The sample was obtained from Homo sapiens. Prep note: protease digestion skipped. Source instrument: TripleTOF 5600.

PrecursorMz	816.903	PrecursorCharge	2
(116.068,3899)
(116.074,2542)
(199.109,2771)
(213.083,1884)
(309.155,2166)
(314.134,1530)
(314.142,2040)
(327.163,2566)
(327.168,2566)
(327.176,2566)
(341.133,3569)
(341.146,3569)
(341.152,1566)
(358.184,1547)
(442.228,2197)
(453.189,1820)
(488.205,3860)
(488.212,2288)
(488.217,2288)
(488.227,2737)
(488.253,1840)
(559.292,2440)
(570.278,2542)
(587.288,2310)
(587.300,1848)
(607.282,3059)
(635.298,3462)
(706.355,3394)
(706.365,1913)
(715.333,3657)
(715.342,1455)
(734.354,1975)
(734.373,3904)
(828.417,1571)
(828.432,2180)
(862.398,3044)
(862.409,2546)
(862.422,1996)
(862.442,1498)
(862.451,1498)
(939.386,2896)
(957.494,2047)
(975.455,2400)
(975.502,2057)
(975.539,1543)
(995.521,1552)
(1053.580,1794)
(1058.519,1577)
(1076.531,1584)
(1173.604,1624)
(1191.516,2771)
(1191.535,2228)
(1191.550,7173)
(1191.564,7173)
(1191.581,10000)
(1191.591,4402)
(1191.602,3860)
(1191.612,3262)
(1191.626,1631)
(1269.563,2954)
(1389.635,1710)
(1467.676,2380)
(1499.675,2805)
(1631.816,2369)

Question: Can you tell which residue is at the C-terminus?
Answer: Proline, symbol P.

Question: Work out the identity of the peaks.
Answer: 116.07 y1 +P, 442.23 y4 +PTQ, 488.21 b4, 635.30 b5 +F, 734.35 b6 +V, 862.41 b7 +Q, 975.50 b8 +I, 1076.53 b9 +T, 1191.56 b10 +D, 1389.64 b12 +PT, 327.17 y3-H2O, 1467.68 y13-H2O, 957.49 b8-H2O, 1058.52 b9-H2O, 1499.68 b13-H2O, 607.28 a5, 706.36 a6, 309.16 internal PTQ-H2O, 314.13 internal TDP, 327.16 internal PTQ, 341.15 internal PDQ, 587.29 internal PDQFV, 715.34 internal PDQFVQ

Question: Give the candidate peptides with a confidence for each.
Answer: FPDQFVQITDPTQP (prob. 99%)

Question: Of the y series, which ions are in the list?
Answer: y1 and y4.

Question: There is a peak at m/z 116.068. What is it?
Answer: The peak at m/z 116.068 comes from y1, that is, the last residue (P), charge 1+.